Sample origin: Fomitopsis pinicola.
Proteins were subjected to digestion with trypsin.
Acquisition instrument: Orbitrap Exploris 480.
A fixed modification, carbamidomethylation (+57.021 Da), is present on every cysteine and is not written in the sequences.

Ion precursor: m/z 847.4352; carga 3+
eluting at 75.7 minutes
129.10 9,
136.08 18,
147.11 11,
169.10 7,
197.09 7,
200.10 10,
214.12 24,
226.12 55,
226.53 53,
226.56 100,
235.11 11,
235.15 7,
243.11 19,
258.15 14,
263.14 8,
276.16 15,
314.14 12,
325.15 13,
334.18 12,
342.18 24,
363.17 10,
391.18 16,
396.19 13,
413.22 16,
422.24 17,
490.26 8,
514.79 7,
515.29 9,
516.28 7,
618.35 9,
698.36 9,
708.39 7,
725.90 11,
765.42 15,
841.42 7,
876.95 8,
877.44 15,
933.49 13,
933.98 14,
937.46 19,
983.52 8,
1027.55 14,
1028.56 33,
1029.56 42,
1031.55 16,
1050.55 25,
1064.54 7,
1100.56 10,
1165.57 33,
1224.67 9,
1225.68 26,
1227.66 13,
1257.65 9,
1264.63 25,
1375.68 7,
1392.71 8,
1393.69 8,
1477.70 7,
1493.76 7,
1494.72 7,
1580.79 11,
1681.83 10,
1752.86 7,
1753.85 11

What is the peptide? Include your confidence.
VNQAYVIATSTQVDLGDFKVDEK
Probability correct: 99%
Competing matches: n/a

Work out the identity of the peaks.
mz,ion
1029.56,b10-H2O+
1165.57,y10+
1050.55,y9+
1264.63,y11+
214.12,b2+
342.18,b3+
937.46,y8+
243.11,NQ internal
136.08,Y immonium
413.22,b4+
391.18,y3+
765.42,y6+
276.16,y2+
258.15,y2-H2O+
933.49,y17++
396.19,b4-NH3+
325.15,b3-NH3+
334.18,AYV internal
314.14,NQA internal
147.11,y1+
1753.85,y16+ isotope
1580.79,y14+
235.11,AY internal
363.17,QAY internal
1681.83,y15+
200.10,QA internal
129.10,y1-H2O+
618.35,y5+
490.26,y4+
1392.71,y12+
263.14,YV internal
876.95,y16++
1064.54,y19++
1752.86,y16+
197.09,b2-NH3+
841.42,y15++
235.15,YV-CO internal
1493.76,y13+
1375.68,y12-NH3+

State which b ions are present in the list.
b2, b3 and b4.

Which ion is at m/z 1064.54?
Identity of m/z 1064.54: y19++ - the last 19 residues (YVIATSTQVDLGDFKVDEK), charge 2+.